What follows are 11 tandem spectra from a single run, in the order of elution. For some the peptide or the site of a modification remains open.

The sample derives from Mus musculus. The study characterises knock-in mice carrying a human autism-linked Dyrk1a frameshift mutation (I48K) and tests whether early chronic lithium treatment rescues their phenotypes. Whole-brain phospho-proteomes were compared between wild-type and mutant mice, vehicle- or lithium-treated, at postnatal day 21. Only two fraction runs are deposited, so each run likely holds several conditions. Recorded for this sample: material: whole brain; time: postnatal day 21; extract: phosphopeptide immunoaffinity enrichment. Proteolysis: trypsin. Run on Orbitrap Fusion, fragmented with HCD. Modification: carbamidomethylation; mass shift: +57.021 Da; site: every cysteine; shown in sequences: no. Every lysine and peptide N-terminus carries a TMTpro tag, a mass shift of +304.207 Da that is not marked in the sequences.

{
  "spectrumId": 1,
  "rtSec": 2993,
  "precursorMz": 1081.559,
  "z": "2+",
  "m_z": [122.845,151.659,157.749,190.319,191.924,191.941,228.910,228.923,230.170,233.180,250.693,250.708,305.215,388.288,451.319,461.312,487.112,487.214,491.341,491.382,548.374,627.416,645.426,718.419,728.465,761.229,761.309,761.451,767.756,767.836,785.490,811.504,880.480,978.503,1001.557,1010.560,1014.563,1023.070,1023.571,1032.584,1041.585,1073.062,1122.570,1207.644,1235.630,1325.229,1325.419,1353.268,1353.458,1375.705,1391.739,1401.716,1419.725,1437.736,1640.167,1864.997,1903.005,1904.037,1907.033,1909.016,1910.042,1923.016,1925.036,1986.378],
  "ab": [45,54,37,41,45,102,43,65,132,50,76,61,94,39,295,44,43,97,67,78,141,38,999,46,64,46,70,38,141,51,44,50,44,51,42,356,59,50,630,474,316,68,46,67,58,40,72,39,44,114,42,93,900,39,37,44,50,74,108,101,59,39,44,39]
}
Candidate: RQEMESGITT(+79.97)PPK
Match confidence: 95%
Not ruled out: none
Ion assignments: 305.215 -> whole tag, 451.319 -> y1, 461.312 -> b1, 548.374 -> y2, 627.416 -> y3-18, 645.426 -> y3, 718.419 -> b3, 728.465 -> y4-98, 978.503 -> b5, 1032.584 -> prec-98^2, 1073.062 -> prec-17^2, 1122.570 -> b7, 1207.644 -> a8, 1235.630 -> b8, 1419.725 -> b10-98

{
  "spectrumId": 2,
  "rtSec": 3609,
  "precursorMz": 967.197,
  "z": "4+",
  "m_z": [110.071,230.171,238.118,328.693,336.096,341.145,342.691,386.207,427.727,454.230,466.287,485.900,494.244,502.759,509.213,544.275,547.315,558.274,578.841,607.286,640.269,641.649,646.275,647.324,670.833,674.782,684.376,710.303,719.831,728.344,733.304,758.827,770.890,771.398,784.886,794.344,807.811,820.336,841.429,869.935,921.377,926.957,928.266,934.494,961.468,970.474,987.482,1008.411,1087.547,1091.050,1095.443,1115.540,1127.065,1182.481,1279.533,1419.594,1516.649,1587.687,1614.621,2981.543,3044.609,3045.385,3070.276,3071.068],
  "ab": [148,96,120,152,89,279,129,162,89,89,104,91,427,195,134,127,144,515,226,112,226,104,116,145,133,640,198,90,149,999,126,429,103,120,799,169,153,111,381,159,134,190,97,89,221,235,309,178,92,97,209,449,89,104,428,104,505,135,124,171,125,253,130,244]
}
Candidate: ANGHSTDQPQDLLGNSLQAPAS(+79.97)PSSSTSSHCSSR
Match confidence: 99%
Not ruled out: none
Ion assignments: 110.071 -> H immonium, 336.096 -> PAS(+79.97) internal, 341.145 -> DQP internal, 342.691 -> b4^2, 386.207 -> b5^2, 427.727 -> b6-18^2, 454.230 -> PQDL internal, 494.244 -> b7^2, 509.213 -> y4, 547.315 -> b3, 558.274 -> b8^2, 640.269 -> y12^2, 646.275 -> y5, 670.833 -> b10^2, 674.782 -> y13-98^2, 684.376 -> b4, 710.303 -> y14-98^2, 719.831 -> b11-17^2, 728.344 -> b11^2, 733.304 -> y6, 758.827 -> y15-98^2, 784.886 -> b12^2, 794.344 -> y16-98^2, 807.811 -> y15^2, 820.336 -> y7, 841.429 -> b13^2, 869.935 -> b14^2, 921.377 -> y8, 926.957 -> b15^2, 961.468 -> b16-18^2, 970.474 -> b16^2, 987.482 -> b7, 1008.411 -> y9, 1087.547 -> a8, 1091.050 -> b18^2, 1095.443 -> y10, 1115.540 -> b8, 1182.481 -> y11, 1279.533 -> y12, 1419.594 -> y14-98, 1516.649 -> y15-98, 1587.687 -> y16-98, 1614.621 -> y15

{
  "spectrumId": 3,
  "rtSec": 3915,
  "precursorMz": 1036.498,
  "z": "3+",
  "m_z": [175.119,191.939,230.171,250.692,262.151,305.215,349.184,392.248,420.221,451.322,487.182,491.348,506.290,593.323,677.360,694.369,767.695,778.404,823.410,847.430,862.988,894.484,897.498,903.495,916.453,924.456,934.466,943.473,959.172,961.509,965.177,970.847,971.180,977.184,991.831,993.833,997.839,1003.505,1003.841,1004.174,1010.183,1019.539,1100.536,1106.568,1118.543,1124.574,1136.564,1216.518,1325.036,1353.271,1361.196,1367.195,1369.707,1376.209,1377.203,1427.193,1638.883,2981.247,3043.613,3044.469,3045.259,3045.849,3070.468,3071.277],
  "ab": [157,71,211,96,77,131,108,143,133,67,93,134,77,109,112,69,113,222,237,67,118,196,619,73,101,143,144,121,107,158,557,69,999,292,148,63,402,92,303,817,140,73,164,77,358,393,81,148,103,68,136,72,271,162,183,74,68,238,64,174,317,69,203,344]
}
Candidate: SNSTETLSPAKS(+79.97)PSSS(+79.97)TGSIASSR
Match confidence: 85%
Not ruled out: SNSTETLSPAKS(+79.97)PSS(+79.97)STGSIASSR [10%]
Localization is not certain.
Ion assignments, taking the likeliest candidate: 175.119 -> y1, 262.151 -> y2, 305.215 -> whole tag, 349.184 -> y3, 392.248 -> b1, 420.221 -> y4, 506.290 -> b2, 593.323 -> b3, 677.360 -> y7, 694.369 -> b4, 778.404 -> y8, 823.410 -> b5, 847.430 -> y9-98, 862.988 -> b11^2, 897.498 -> b12-98^2, 924.456 -> b6, 934.466 -> y10-98, 943.473 -> y16-98^2, 1003.841 -> prec-98^3, 1004.174 -> prec-98^3 13C, 1019.539 -> b7-18, 1106.568 -> b8-18, 1118.543 -> y12-98, 1124.574 -> b8, 1216.518 -> y12

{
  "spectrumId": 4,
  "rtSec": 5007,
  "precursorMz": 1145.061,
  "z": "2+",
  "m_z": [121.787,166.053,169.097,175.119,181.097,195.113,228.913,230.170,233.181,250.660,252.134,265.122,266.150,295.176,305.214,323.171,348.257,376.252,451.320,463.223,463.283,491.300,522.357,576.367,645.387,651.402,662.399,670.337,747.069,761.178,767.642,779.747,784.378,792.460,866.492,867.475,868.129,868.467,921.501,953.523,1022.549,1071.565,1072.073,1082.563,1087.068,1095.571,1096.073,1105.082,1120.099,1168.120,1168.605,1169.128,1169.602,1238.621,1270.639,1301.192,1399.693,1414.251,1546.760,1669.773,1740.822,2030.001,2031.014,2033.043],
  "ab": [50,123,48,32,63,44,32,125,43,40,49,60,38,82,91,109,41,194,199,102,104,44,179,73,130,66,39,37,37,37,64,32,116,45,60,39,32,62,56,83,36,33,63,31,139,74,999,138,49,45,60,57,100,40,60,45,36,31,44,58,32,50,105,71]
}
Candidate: ASLS(+79.97)FETSESSQEAK
Match confidence: 99%
Not ruled out: none
Ion assignments: 305.214 -> whole tag, 348.257 -> a1, 376.252 -> b1, 451.320 -> y1, 463.283 -> b2, 522.357 -> y2, 576.367 -> b3, 645.387 -> b4-98, 651.402 -> y3, 792.460 -> b5-98, 866.492 -> y5, 921.501 -> b6-98, 953.523 -> y6, 1022.549 -> b7-98, 1082.563 -> y7, 1096.073 -> prec-98^2, 1169.602 -> y8, 1238.621 -> b9-98, 1270.639 -> y9, 1399.693 -> y10, 1546.760 -> y11, 1669.773 -> b13-98, 1740.822 -> b14-98

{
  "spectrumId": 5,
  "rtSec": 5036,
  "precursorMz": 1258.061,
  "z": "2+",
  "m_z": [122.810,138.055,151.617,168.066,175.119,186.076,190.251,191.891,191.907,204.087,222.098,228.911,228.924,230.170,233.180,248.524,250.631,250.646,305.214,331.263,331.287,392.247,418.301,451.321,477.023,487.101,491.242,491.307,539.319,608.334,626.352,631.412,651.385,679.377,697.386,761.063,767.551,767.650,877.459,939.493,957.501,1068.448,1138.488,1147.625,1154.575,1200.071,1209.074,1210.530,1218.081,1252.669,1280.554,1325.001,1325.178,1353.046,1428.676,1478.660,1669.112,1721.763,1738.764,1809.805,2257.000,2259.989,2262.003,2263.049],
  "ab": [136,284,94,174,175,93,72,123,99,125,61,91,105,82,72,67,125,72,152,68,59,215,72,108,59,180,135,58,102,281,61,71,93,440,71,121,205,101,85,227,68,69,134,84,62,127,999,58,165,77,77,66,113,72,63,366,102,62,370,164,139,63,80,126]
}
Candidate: SFS(+79.97)APYPTAAAGAETCSSAER
Match confidence: 90%
Not ruled out: none
Ion assignments: 175.119 -> y1, 305.214 -> whole tag, 392.247 -> b1, 539.319 -> b2, 608.334 -> b3-98, 679.377 -> b4-98, 939.493 -> b6-98, 1138.488 -> y11, 1209.074 -> prec-98^2, 1280.554 -> y13, 1478.660 -> y15, 1721.763 -> y17-17, 1738.764 -> y17, 1809.805 -> y18

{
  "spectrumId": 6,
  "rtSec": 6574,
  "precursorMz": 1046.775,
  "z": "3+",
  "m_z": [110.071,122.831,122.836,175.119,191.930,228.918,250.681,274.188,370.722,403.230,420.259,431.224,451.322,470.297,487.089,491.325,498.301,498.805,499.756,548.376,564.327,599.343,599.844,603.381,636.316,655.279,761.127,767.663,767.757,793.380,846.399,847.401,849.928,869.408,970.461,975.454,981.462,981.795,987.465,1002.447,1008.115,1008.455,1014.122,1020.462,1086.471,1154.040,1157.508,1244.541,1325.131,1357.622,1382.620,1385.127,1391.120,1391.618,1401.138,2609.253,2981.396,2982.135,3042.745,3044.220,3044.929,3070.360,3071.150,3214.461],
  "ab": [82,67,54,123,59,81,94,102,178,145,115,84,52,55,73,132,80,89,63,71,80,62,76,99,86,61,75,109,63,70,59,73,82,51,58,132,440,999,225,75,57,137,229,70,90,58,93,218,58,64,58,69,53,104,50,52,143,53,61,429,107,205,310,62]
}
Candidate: ESDRS(+79.97)HSGS(+79.97)SSSLLSAGCFFGDEVR
Match confidence: 50%
Not ruled out: ESDRS(+79.97)HS(+79.97)GSSSSLLSAGCFFGDEVR [40%]
Localization is not certain.
Ion assignments, taking the likeliest candidate: 110.071 -> H immonium, 175.119 -> y1, 274.188 -> y2, 403.230 -> y3, 431.224 -> b5-98^2, 499.756 -> b6-98^2, 636.316 -> b3, 655.279 -> b9-98^2, 869.408 -> y7, 1014.122 -> prec-98^3, 1086.471 -> y9, 1157.508 -> y10, 1244.541 -> y11, 1357.622 -> y12

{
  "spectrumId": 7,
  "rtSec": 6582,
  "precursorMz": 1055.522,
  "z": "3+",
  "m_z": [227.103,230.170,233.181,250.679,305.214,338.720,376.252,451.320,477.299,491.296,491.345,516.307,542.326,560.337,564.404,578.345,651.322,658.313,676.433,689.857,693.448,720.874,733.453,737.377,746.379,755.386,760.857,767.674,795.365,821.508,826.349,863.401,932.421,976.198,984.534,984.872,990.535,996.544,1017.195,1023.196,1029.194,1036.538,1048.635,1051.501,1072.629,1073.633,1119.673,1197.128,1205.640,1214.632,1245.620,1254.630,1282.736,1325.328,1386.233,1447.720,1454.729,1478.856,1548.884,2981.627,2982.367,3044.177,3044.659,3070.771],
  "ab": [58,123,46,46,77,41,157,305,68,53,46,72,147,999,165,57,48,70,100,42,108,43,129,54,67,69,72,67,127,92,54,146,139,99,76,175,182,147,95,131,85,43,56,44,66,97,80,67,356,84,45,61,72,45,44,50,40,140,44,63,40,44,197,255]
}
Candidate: ATT(+79.97)PPNQGRPDS(+79.97)PVYANLQELK
Match confidence: 98%
Not ruled out: none
Ion assignments: 305.214 -> whole tag, 376.252 -> b1, 451.320 -> y1, 477.299 -> b2, 516.307 -> y6-17^2, 560.337 -> y7^2, 564.404 -> y2, 658.313 -> b3, 693.448 -> y3, 821.508 -> y4, 996.544 -> b7-98, 1048.635 -> y6, 1119.673 -> y7, 1245.620 -> y19-17^2, 1282.736 -> y8, 1478.856 -> y10

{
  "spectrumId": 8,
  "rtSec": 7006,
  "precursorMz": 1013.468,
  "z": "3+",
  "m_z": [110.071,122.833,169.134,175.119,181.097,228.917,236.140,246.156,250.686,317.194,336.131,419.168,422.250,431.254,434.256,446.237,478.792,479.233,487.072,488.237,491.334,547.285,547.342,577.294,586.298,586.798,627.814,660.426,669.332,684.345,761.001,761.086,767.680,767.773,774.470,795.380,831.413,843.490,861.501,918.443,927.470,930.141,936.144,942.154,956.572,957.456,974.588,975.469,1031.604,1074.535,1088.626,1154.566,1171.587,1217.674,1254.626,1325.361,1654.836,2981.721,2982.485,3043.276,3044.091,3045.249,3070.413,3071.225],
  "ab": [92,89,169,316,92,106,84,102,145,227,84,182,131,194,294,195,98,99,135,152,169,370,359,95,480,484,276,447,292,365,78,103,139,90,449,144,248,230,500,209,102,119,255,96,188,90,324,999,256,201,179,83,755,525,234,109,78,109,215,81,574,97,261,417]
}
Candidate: ELLNSLGGESS(+79.97)GGTT(+79.97)PVGSFHTEAAR
Match confidence: 55%
Not ruled out: ELLNSLGGESSGGT(+79.97)T(+79.97)PVGSFHTEAAR [25%]; ELLNSLGGES(+79.97)SGGTT(+79.97)PVGSFHTEAAR [20%]
Localization is not certain.
Ion assignments, taking the likeliest candidate: 110.071 -> H immonium, 175.119 -> y1, 246.156 -> y2, 317.194 -> y3, 434.256 -> b1, 446.237 -> y4, 479.233 -> y9-18^2, 488.237 -> y9^2, 547.285 -> y5, 547.342 -> b2, 577.294 -> y11-18^2, 586.298 -> y11^2, 586.798 -> y11^2 13C, 627.814 -> y12-98^2, 660.426 -> b3, 684.345 -> y6, 774.470 -> b4, 831.413 -> y7, 843.490 -> b5-18, 861.501 -> b5, 918.443 -> y8, 956.572 -> b6-18, 957.456 -> y9-18, 974.588 -> b6, 975.469 -> y9, 1031.604 -> b7, 1074.535 -> y10, 1088.626 -> b8, 1154.566 -> y11-17, 1171.587 -> y11, 1217.674 -> b9, 1254.626 -> y12-98

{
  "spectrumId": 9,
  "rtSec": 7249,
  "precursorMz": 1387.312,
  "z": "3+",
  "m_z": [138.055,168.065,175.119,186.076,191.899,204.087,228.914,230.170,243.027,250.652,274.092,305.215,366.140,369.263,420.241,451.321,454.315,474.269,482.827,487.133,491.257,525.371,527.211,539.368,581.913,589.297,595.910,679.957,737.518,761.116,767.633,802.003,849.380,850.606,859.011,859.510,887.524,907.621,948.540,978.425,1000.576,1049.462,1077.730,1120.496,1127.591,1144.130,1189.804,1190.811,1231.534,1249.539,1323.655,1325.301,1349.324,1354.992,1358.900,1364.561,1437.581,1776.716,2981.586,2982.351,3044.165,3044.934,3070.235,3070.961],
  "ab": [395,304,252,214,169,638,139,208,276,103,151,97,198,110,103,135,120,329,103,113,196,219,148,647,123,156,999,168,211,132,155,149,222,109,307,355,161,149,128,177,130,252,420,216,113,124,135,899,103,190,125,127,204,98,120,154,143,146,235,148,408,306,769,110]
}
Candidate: KLGGLLPAGGENGPEATDVS(+79.97)DEDEAAEMEDEAVR
Match confidence: 85%
Not ruled out: KLGGLLPAGGENGPEAT(+79.97)DVSDEDEAAEMEDEAVR [5%]
Localization is not certain.
Ion assignments, taking the likeliest candidate: 175.119 -> y1, 305.215 -> whole tag, 369.263 -> b1^2, 454.315 -> b3^2, 474.269 -> y4, 482.827 -> b4^2, 539.368 -> b5^2, 589.297 -> y5, 595.910 -> b6^2, 679.957 -> b8^2, 737.518 -> b1, 849.380 -> y7, 850.606 -> b2, 907.621 -> b3, 978.425 -> y8, 1049.462 -> y9, 1077.730 -> b5, 1120.496 -> y10, 1190.811 -> b6, 1231.534 -> y11-18, 1249.539 -> y11, 1358.900 -> b8, 1364.561 -> y12, 1776.716 -> y16-98

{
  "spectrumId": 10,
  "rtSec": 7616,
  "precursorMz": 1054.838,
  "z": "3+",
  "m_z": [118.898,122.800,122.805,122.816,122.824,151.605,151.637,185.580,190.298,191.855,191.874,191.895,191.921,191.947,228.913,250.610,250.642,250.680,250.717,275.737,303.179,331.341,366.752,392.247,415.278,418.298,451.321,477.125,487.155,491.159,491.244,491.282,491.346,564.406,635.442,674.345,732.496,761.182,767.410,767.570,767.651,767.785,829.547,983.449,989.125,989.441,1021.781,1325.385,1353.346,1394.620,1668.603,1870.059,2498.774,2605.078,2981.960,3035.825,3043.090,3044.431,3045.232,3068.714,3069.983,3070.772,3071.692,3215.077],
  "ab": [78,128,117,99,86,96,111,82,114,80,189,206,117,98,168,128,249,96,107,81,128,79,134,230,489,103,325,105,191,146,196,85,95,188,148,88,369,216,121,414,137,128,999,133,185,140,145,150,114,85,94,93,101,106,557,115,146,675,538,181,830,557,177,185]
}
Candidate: SPSDIS(+79.97)S(+79.97)DVSIQM(+15.99)TQNYPPAIK
Match confidence: 25%
Not ruled out: SPSDIS(+79.97)SDVS(+79.97)IQM(+15.99)TQNYPPAIK [10%]; SPSDIS(+79.97)SDVSIQM(+15.99)TQNY(+79.97)PPAIK [10%]; SPSDISS(+79.97)DVS(+79.97)IQM(+15.99)TQNYPPAIK [10%]; other [45%]
Localization is not certain.
Ion assignments, taking the likeliest candidate: 366.752 -> y4^2, 392.247 -> b1, 415.278 -> y5^2, 451.321 -> y1, 564.406 -> y2, 635.442 -> y3, 732.496 -> y4, 829.547 -> y5

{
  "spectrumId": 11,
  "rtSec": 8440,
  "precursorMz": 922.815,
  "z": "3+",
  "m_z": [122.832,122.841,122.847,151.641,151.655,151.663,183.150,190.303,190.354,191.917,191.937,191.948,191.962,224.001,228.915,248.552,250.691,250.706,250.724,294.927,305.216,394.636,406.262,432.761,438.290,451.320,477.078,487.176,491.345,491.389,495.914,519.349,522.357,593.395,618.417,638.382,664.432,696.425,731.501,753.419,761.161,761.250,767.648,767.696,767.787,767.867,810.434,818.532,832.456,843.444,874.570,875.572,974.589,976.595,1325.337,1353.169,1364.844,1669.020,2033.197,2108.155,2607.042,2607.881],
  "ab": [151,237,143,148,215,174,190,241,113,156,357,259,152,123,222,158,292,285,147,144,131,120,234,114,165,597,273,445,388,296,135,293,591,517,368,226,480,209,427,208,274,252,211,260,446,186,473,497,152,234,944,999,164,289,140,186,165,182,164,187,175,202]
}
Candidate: TLVLSSS(+79.97)PTS(+79.97)PTQEPLAAAK
Match confidence: 60%
Not ruled out: TLVLSS(+79.97)SPTS(+79.97)PTQEPLAAAK [15%]; TLVLSSS(+79.97)PTSPT(+79.97)QEPLAAAK [5%]; TLVLSSS(+79.97)PT(+79.97)SPTQEPLAAAK [5%]
Localization is not certain.
Ion assignments, taking the likeliest candidate: 305.216 -> whole tag, 406.262 -> b1, 451.320 -> y1, 519.349 -> b2, 522.357 -> y2, 593.395 -> y3, 618.417 -> b3, 664.432 -> y4, 731.501 -> b4, 818.532 -> b5, 874.570 -> y6, 875.572 -> y6 13C, 974.589 -> b7-98